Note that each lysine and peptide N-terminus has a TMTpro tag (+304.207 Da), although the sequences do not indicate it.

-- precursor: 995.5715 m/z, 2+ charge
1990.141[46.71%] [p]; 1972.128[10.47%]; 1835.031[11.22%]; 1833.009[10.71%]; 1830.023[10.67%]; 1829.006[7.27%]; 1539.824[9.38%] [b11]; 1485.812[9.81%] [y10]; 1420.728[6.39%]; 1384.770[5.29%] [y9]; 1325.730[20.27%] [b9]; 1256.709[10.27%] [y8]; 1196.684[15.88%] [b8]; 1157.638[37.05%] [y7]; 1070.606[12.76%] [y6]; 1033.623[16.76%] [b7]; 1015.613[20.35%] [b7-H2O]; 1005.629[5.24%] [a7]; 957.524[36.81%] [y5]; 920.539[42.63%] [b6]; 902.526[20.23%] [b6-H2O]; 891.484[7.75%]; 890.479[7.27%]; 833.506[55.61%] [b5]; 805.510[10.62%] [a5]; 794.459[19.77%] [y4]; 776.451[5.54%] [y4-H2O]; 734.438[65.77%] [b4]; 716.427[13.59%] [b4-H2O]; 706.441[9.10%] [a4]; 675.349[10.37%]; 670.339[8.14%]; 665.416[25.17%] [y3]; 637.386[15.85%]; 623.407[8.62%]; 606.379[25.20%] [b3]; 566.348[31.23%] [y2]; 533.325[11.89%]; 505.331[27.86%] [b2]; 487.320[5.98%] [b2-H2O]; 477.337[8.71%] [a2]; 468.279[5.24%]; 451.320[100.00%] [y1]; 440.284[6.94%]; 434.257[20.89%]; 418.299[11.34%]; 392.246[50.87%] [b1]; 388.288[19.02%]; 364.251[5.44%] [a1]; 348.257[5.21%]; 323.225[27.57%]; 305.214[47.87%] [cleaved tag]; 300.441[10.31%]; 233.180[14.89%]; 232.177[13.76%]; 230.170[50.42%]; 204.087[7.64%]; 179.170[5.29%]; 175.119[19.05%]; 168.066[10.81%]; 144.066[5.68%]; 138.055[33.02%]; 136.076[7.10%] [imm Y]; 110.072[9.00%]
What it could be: {"SITQVSIYEVDK": "99%"}
Formula: C77[13C]14H150N16[15N]4O28 | Monoisotopic mass: 1989.1280 Da | Error: +0.2 ppm | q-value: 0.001 | Source protein: Actin-related protein 2/3 complex subunit 1A (ARPC1A, Q92747) | Taxon: Homo sapiens | Neutral mass: 1989.128 Da | Cleavage: one end was not made by the enzyme | Order taken from the database: none

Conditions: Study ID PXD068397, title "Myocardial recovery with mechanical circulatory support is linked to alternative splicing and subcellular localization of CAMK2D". Species sampled: Homo sapiens. Proteins were digested with trypsin. Mass spectrometer: Q Exactive HF-X. Peaks come from MaxQuant's processed lists, in which most multiply charged fragments are given as 1+.